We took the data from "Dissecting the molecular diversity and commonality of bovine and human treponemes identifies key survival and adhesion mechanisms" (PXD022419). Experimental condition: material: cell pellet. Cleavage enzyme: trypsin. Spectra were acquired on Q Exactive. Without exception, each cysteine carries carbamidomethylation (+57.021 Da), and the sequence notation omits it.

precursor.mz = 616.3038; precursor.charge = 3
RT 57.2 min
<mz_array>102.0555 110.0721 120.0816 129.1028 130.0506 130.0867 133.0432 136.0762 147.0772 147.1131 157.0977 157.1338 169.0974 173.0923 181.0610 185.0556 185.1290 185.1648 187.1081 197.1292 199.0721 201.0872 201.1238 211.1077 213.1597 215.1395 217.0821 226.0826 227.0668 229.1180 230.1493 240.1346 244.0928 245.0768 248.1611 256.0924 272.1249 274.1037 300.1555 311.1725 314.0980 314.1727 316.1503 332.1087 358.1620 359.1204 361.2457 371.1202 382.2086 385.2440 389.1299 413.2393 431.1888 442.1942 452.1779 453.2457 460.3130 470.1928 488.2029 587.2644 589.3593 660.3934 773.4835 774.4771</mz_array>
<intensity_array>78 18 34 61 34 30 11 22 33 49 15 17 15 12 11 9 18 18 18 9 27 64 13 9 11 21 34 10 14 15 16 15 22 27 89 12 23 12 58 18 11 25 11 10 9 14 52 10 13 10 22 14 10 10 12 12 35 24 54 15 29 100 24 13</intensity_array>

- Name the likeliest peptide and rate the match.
  VGDTDVNEDELAEVITK
ID confidence: confident
Also possible: n/a

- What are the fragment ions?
    660.3934 y6
  248.1611 y2
  102.0555 imm(E)
  129.1028 a2
  300.1555 internal AEV
  488.2029 b5
  361.2457 y3
  147.1131 y1
  460.3130 y4
  130.0867 y1-NH3
  589.3593 y5
  314.1727 internal ELA
  470.1928 b5-H2O
  773.4835 y7
  272.1249 b3
  389.1299 internal GDTD
  230.1493 y2-H2O
  587.2644 b6
  157.0977 b2
  413.2393 internal LAEV
  359.1204 internal NED
  274.1037 internal GDT
  256.0924 internal GDT-H2O
  314.0980 internal DTD-H2O
  316.1503 internal TDV
  332.1087 internal DTD
  358.1620 internal DEL

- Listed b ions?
  b2, b3, b5 and b6.

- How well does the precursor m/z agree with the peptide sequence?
  Calculated m/z: 616.3021; error: +2.8 ppm.